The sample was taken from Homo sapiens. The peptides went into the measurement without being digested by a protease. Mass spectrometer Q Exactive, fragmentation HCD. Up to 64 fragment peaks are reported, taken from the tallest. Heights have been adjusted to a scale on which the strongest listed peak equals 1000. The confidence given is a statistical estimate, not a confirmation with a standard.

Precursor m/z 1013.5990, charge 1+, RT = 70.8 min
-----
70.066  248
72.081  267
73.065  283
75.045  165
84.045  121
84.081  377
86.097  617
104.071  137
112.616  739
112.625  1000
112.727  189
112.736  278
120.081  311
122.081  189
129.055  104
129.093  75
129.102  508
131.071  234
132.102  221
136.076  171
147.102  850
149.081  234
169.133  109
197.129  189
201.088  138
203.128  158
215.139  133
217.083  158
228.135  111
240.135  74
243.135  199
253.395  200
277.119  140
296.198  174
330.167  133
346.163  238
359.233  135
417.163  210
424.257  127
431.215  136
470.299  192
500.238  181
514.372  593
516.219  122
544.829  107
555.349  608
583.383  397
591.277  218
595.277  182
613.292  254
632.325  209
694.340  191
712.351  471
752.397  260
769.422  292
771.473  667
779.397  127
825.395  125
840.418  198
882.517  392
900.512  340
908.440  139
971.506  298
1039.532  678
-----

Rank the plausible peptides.
1) IEQEIRIL (95%)

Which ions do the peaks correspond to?
y6 at 771.473, immonium L/I at 86.097, y4 at 514.372, b7 at 882.517, y7 at 900.512, b6 at 769.422, b6-NH3 at 752.397, y1 at 132.102, b2 at 243.135, b4 at 500.238, a2 at 215.139, immonium E-H2O at 84.045

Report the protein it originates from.
ATP-dependent zinc metalloprotease YME1L1 (YME1L1, Q96TA2), residues 717 to 724.

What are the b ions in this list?
b2, b4, b6 and b7.

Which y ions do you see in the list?
y1, y4, y6 and y7.

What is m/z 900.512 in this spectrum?
m/z 900.512 is identified as y7, representing the last 7 residues (EQEIRIL), charge 1+.